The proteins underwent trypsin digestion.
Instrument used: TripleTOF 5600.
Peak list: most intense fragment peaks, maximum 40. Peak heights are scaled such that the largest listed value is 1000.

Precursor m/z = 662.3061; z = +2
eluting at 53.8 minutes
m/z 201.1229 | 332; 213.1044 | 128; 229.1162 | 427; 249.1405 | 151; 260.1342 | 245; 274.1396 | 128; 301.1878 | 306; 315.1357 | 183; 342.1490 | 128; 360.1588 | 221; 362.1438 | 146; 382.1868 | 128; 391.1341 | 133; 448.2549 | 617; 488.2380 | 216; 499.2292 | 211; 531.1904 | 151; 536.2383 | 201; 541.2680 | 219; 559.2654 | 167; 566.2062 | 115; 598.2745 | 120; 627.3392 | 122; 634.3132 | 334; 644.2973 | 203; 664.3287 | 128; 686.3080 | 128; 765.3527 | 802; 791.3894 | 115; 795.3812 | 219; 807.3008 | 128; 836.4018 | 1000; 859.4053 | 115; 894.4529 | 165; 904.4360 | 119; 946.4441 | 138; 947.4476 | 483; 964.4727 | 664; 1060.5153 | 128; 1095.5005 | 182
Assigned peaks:
301.1878	y3 +GPK
448.2549	y4 +F
634.3132	y6 +AD
765.3527	y7 +M
836.4018	y8 +A
964.4727	y9 +Q
1095.5005	y10 +M
229.1162	b2 +DL
360.1588	b3 +M
559.2654	b5 +QA
946.4441	y9-H2O
947.4476	y9-NH3
342.1490	b3-H2O
201.1229	a2
Hits:
1. DLMQAMADFGPK (prob. 99%)
PTMs: none
Formula: C57H90N14O18S2
Mass error: -1.7 ppm
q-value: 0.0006
Precursor neutral mass: 1322.598 Da
Residues the ladder does not order: D1-L2, A7-D8, G10-K12